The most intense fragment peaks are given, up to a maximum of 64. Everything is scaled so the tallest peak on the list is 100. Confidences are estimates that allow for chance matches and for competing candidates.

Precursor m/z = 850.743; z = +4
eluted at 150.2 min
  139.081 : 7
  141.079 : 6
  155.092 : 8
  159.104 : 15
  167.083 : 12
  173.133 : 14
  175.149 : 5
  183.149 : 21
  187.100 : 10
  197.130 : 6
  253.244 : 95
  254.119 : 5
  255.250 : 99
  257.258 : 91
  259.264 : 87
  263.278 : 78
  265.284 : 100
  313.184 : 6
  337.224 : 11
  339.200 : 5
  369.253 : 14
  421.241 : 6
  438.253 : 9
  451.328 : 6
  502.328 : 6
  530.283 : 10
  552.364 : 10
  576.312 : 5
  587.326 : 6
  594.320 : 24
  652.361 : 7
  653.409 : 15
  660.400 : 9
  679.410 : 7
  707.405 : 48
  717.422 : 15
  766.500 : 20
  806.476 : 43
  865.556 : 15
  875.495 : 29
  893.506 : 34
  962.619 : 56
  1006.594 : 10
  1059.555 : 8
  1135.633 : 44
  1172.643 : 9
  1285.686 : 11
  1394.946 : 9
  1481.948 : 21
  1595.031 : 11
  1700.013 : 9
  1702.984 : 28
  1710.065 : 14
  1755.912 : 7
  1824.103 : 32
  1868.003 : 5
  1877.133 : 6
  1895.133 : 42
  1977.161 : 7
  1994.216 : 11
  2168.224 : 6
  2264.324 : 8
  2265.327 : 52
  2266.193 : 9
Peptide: (tmtpro)-MGTLVSLEPSSVANDISK(tmtpro)PVLTTK(tmtpro)
Est. probability: 99%
Explained intensity: 39%
Backbone bonds with an ion: 18 of 23
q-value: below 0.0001
Ions assigned:
  139.081 : 7 ?
  141.079 : 6 ?
  155.092 : 8 ?
  159.104 : 15 ?
  167.083 : 12 ?
  173.133 : 14 ?
  175.149 : 5 ?
  183.149 : 21 ?
  187.100 : 10 ?
  197.130 : 6 ?
  253.244 : 95 ?
  254.119 : 5 ?
  255.250 : 99 ?
  257.258 : 91 ?
  259.264 : 87 ?
  263.278 : 78 ?
  265.284 : 100 ?
  313.184 : 6 ?
  337.224 : 11 ?
  339.200 : 5 ?
  369.253 : 14 ?
  421.241 : 6 ?
  438.253 : 9 ?
  451.328 : 6 y1
  502.328 : 6 ?
  530.283 : 10 ?
  552.364 : 10 y2
  576.312 : 5 b3-H2O
  587.326 : 6 ?
  594.320 : 24 b3
  652.361 : 7 ?
  653.409 : 15 y3
  660.400 : 9 ?
  679.410 : 7 a4
  707.405 : 48 b4
  717.422 : 15 ?
  766.500 : 20 y4
  806.476 : 43 b5
  865.556 : 15 y5
  875.495 : 29 b6-H2O
  893.506 : 34 b6
  962.619 : 56 y6
  1006.594 : 10 b7
  1059.555 : 8 ?
  1135.633 : 44 b8
  1172.643 : 9 ?
  1285.686 : 11 ?
  1394.946 : 9 ?
  1481.948 : 21 y8
  1595.031 : 11 y9
  1700.013 : 9 ?
  1702.984 : 28 ?
  1710.065 : 14 y10
  1755.912 : 7 ?
  1824.103 : 32 y11
  1868.003 : 5 ?
  1877.133 : 6 y12-H2O
  1895.133 : 42 y12
  1977.161 : 7 y13-NH3
  1994.216 : 11 y13
  2168.224 : 6 ?
  2264.324 : 8 ?
  2265.327 : 52 y16
  2266.193 : 9 ?

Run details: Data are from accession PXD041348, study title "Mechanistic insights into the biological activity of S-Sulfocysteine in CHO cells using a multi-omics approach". Sampled organism(s): Cricetulus griseus. Sample conditions: run type: fraction series; strain: CHO-K1 GS; material: cells; extract: tryptic peptides, high pH reversed-phase fraction; fraction: fraction 4. Cleaved with trypsin. Data acquired on timsTOF Pro.